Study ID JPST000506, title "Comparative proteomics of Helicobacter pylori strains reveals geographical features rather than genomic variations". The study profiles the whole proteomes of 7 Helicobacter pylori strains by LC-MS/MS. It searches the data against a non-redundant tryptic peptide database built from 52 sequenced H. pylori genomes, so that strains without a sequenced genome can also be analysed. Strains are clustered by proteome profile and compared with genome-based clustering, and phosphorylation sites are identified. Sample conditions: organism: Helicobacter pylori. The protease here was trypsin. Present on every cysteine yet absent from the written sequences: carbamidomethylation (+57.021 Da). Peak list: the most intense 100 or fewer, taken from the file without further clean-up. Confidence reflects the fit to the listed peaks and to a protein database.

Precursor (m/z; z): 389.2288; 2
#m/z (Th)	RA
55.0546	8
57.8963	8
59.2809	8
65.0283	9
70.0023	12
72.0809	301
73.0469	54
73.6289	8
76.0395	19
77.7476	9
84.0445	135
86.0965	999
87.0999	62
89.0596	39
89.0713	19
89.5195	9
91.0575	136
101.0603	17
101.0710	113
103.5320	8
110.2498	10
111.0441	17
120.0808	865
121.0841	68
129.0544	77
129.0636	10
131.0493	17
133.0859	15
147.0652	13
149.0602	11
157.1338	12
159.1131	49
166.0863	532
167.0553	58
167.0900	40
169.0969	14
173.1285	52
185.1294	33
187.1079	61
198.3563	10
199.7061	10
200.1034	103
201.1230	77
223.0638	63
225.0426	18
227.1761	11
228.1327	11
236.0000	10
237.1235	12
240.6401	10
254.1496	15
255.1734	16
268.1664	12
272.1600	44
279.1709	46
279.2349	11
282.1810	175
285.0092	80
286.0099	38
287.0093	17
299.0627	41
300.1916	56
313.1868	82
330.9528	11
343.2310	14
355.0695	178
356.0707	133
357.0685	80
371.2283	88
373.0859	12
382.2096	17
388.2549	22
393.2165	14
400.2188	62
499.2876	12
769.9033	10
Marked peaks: 166.0863 = y1 +F | 279.1709 = y2 +L | 187.1079 = b2 +VS | 300.1916 = b3 +L | 371.2283 = b4 +A | 499.2876 = b5 +Q | 169.0969 = b2-H2O | 282.1810 = b3-H2O | 159.1131 = a2 | 343.2310 = a4 | 157.1338 = int. LA-CO | 173.1285 = int. SL-CO | 185.1294 = int. LA | 200.1034 = int. AQ | 201.1230 = int. SL | 254.1496 = int. SLA-H2O | 272.1600 = int. SLA | 313.1868 = int. LAQ | 400.2188 = int. SLAQ | 72.0809 = imm V | 84.0445 = imm Q-NH3 | 86.0965 = imm L/I | 101.0710 = imm Q | 120.0808 = imm F | 87.0999 = imm L/I M+1 | 121.0841 = imm F M+1 | 167.0900 = y1 M+1
Possible sequences:
1) VSLAQLF, probability 99%
Mods: none; Formula: C37H60N8O10; Precursor error: -0.2 ppm; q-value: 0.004; Protein's organism: Helicobacter pylori; Observed mass: 776.443 Da; Stretches of unproven order: V1-S2